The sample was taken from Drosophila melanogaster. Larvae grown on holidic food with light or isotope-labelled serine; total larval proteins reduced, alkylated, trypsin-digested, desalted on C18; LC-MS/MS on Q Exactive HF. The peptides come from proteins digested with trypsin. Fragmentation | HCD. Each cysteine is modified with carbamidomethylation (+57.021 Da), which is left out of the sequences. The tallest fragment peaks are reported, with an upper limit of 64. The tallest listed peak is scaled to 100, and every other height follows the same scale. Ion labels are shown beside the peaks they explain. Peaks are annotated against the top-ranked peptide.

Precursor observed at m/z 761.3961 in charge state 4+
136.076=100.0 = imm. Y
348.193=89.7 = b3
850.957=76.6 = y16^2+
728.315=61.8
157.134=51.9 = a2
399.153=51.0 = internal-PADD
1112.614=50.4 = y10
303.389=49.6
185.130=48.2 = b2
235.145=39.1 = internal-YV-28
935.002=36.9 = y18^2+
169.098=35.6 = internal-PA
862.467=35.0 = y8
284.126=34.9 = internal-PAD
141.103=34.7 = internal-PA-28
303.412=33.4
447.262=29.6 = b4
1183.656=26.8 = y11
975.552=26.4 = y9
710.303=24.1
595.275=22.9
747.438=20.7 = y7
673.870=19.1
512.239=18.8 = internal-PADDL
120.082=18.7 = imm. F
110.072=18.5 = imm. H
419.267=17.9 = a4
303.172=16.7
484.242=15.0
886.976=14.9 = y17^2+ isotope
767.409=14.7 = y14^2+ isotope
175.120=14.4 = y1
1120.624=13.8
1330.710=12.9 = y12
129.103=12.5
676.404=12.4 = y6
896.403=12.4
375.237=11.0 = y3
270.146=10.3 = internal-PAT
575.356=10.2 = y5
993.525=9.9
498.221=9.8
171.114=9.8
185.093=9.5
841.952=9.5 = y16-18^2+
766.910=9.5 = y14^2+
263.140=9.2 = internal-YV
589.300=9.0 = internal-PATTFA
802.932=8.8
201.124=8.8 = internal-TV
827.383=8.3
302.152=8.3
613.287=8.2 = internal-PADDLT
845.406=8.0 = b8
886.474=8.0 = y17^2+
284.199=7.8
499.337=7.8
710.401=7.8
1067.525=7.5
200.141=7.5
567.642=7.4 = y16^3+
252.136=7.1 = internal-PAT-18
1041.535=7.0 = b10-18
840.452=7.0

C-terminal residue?
R (arginine).

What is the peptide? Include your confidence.
AIYVPADDLTDPAPATTFAHLDATTVLSR
ID confidence: secure

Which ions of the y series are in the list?
y1, y3, y5, y6, y7, y8, y9, y10, y11, y12, y14, y16, y17 and y18.